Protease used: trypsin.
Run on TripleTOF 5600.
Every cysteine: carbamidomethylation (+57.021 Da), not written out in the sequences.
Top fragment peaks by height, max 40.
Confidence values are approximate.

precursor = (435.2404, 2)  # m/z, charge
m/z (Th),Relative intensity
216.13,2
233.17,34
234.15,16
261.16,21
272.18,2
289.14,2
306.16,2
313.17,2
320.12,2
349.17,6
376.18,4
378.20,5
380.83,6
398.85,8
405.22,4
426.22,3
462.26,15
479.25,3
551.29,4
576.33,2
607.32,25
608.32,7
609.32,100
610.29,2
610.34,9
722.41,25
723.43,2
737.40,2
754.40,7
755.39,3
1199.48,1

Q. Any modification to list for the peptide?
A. Nope.

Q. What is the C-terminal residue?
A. K, that is, lysine.

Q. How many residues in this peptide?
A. 7 residues.

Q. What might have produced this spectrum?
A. FLFLDSK
Confidence: 99%
Competing matches: none found

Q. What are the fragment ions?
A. a2 = 233.17 | y2 = 234.15 | b2 = 261.16 | y3 = 349.17 | y4 = 462.26 | y5 = 609.32 | y6 = 722.41

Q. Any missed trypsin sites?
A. None were missed.

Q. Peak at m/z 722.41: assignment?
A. The ion at m/z 722.41 is y6, corresponding to the last 6 residues (LFLDSK), charge 1+.

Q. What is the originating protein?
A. UDP-glucose ceramide glucosyltransferase-like 1 (LOC110495750, A0A8C7SMG8), residues 715 to 721.